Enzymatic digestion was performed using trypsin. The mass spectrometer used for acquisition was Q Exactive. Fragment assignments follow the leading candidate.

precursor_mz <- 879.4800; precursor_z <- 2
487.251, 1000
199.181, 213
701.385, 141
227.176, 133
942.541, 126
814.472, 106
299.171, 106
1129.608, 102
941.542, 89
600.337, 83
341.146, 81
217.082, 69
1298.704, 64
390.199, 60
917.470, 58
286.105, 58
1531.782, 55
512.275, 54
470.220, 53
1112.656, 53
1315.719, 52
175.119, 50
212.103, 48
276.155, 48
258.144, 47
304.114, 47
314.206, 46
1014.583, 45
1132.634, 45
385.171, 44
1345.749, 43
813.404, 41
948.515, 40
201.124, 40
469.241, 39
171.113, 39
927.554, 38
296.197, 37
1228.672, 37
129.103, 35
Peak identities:
y2+ 276.155
y3+ 390.199
y4+ 487.251
y5+ 600.337
y6+ 701.385
y7+ 814.472
y8+ 927.554
y9+ 1014.583
y10+ 1129.608
y11+ 1228.672
y12+ 1315.719
y14+ 1531.782
b2+ 227.176
b3+ 314.206
y1-H2O+ 129.103
y2-H2O+ 258.144
y4-H2O+ 469.241
y4-NH3+ 470.220
y12-NH3+ 1298.704
b3-H2O+ 296.197
b5-H2O+ 512.275
b8-H2O+ 813.404
a2+ 199.181
internal-LS 201.124
internal-PN 212.103
internal-SE 217.082
internal-SES-H2O 286.105
internal-SES 304.114
internal-PNE 341.146
Potential peptides:
#1 LLSESVDSLITIPNEK (very strong)
Modified residues: none; Formula: C77H132N18O28; Precursor error: -0.2 ppm; Backbone bonds with an ion: 13 of 15; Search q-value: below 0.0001; Order taken from the database: E15-K16